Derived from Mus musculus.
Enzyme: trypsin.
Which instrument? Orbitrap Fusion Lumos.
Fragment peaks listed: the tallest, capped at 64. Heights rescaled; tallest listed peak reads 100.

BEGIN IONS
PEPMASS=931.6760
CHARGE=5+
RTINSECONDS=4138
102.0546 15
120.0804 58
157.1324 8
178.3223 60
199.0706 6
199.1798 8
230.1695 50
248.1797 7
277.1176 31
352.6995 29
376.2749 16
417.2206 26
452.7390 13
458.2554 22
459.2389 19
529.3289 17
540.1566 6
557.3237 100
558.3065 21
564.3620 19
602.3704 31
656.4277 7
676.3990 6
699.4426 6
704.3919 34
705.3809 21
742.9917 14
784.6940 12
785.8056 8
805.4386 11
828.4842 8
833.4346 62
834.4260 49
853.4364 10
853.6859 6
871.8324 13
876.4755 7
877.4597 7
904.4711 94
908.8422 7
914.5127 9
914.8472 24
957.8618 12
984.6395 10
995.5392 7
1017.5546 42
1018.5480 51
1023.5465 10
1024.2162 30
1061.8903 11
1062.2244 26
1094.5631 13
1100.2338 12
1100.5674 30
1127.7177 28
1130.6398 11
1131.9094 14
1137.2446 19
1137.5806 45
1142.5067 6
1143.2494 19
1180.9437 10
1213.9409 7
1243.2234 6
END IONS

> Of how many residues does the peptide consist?
32 amino acid residues.

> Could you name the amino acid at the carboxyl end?
Lysine, written K.

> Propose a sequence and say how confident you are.
(+229.16)-GGNVFEALIQDDS(+79.97)EEEEEEEENRVLK(+229.16)PAK(+229.16)PEK(+229.16)
Estimated probability: 99%

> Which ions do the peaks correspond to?
102.0546 (E immonium), 120.0804 (F immonium), 230.1695 (intact tag), 277.1176 (internal FE), 376.2749 (y1), 458.2554 (b3), 529.3289 (a4), 557.3237 (b4), 564.3620 (y6 2+), 602.3704 (y3), 656.4277 (y11 3+), 676.3990 (a5), 699.4426 (y12 3+), 704.3919 (b5), 742.9917 (y7 2+), 805.4386 (a6), 828.4842 (y15 3+), 833.4346 (b6), 876.4755 (a7), 904.4711 (b7), 914.5127 (y17 3+), 914.8472 (y17 3+ M+1), 1017.5546 (b8), 1127.7177 (y6), 1130.6398 (b9)